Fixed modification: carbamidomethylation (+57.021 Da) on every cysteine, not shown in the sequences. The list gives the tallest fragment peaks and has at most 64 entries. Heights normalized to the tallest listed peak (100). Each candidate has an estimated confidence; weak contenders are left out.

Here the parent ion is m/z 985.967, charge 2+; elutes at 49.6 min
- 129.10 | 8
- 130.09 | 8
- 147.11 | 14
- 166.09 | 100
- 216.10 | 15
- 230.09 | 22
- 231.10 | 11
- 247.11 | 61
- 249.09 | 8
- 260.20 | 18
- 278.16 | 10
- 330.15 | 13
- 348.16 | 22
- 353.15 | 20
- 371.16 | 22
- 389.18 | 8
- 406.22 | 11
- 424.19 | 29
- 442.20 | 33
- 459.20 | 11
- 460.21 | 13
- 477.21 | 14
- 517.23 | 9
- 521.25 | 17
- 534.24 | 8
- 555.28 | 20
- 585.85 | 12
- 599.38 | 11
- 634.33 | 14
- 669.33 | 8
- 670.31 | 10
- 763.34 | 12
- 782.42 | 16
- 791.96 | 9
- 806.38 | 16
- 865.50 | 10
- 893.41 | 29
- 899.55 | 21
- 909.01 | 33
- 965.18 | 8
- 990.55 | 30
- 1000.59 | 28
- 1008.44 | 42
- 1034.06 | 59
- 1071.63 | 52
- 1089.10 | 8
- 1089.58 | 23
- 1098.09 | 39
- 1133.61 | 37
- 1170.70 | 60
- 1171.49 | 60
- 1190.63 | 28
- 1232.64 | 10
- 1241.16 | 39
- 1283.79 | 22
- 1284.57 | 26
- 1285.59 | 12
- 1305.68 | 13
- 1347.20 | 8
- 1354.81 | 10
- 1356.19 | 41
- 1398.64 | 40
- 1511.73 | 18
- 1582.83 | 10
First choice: ETGTALNLYDSGDIDQMK, probability 0.99
Mods: none
Matched intensity: 25%
Protein: Peptide ABC transporter substrate-binding protein (RAK27_15790, A0AAW9JWV7)
Observed mass: 1969.919 Da
Order not shown by the fragments: E1-T2, G3-A5, N7-Y9, G12-D13
Interpreted peaks: 129.10 = y1-H2O; 130.09 = y1-NH3; 147.11 = y1; 231.10 = b2; 278.16 = y2; 371.16 = b4-H2O; 406.22 = y3; 442.20 = b5-H2O; 460.21 = b5; 521.25 = y4; 555.28 = b6-H2O; 634.33 = y5; 669.33 = b7-H2O; 670.31 = b7-NH3; 782.42 = b8-H2O; 806.38 = y7; 893.41 = y8; 1008.44 = y9; 1398.64 = y12; 1511.73 = y13
Likely interfering peptide: VM[Oxidation]TETNAQSYSFNNAIVATGSRPIEIK (3+, m/z 986.51): 247.11 = b2; 260.20 = y2; 348.16 = b3; 477.21 = b4; 599.38 = y5; 763.34 = b7; 899.55 = y8; 1000.59 = y9; 1071.63 = y10; 1170.70 = y11; 1283.79 = y12; 1354.81 = y13

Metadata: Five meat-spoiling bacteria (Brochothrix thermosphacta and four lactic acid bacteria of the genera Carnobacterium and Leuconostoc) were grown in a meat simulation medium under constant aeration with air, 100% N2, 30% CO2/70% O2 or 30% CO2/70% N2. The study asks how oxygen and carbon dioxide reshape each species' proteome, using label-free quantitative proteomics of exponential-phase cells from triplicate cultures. The sample: material: bacterial cells; medium: meat simulation medium; time: exponential growth phase. The peptides come from proteins digested with trypsin. Measured on Q Exactive HF-X (HCD).